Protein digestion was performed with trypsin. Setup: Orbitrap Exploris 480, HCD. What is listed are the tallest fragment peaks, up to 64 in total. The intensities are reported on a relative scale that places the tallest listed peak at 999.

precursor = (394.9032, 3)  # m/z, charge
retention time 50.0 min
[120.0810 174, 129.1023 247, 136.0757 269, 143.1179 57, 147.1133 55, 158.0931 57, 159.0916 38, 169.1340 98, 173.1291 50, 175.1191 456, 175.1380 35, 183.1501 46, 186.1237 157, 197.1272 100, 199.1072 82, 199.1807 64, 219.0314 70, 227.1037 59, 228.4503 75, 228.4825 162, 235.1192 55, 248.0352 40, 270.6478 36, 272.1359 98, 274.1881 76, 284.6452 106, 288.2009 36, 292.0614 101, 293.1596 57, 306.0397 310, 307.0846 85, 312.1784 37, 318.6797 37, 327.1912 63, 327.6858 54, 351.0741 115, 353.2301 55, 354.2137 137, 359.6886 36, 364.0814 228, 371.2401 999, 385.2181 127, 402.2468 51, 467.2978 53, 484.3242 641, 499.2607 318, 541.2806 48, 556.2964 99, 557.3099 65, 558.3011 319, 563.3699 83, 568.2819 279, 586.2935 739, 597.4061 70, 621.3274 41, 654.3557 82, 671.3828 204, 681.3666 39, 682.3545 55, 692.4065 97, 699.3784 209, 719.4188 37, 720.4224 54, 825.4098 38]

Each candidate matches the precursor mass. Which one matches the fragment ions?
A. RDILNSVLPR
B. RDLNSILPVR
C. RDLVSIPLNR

The answer is B, RDLNSILPVR. How many b and y ions match? 5 for A, 11 for B and 4 for C.

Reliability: 99%
Identified fragments:
175.1191: y1
274.1881: y2
371.2401: y3
186.1237: y3^2
484.3242: y4
597.4061: y5
272.1359: b2
385.2181: b3
499.2607: b4
586.2935: b5
699.3784: b6
158.0931: y1-NH3
353.2301: y3-H2O
354.2137: y3-NH3
467.2978: y4-NH3
568.2819: b5-H2O
284.6452: b5-H2O^2
681.3666: b6-H2O
682.3545: b6-NH3
558.3011: a5
671.3828: a6
169.1340: int. PV-CO
197.1272: int. PV